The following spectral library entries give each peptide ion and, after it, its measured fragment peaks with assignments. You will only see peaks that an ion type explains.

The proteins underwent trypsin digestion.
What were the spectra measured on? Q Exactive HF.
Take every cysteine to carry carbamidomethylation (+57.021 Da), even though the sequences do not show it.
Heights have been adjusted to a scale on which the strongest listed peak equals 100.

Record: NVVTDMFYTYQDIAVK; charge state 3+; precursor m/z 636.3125
'136.076','100' "Y immonium"
'186.124','72' "a2"
'214.118','22' "b2"
'147.113','21' "y1"
'836.449','20' "y7"
'317.218','19' "y3"
'937.497','19' "y8"
'673.388','17' "y6"
'237.123','17' "internal YT-CO"
'313.186','15' "b3"
'201.123','14' "internal VT"
'298.138','7' "internal VTD-H2O"
'545.326','7' "y5"
'300.154','7' "internal DIA"
'316.151','7' "internal VTD"
'348.121','6' "internal TDM"
'292.128','6' "internal YQ"
'265.119','5' "internal YT"
'229.119','5' "internal DI"
'529.256','5' "b5"
'428.208','5' "internal QDIA"
'430.304','4' "y4"
'246.180','4' "y2"
'357.176','4' "internal QDI"
'244.092','4' "internal QD"
'508.197','3' "internal TYQD"
Probability: 99%

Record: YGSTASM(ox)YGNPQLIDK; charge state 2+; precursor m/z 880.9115
'713.420','100' "y6"
'262.140','73' "y2"
'136.075','68' "Y immonium"
'884.480','49' "y8"
'147.112','47' "y1"
'375.223','41' "y3"
'221.092','40' "b2"
'226.117','38' "internal PQ"
'488.306','34' "y4"
'339.202','34' "internal PQL"
'1047.537','33' "y9"
'1217.614','29' "y11-CH4SO"
'129.102','25' "y1-H2O"
'130.086','25' "y1-NH3"
'1281.610','23' "y11"
'391.157','23' "b4-H2O"
'567.312','13' "internal PQLID"
'452.285','12' "internal PQLI"
'827.456','10' "y7"
'235.075','10' "internal SM(ox)"
'290.113','10' "b3-H2O"
'173.092','8' "internal TA"
'308.120','8' "b3"
Probability: 99%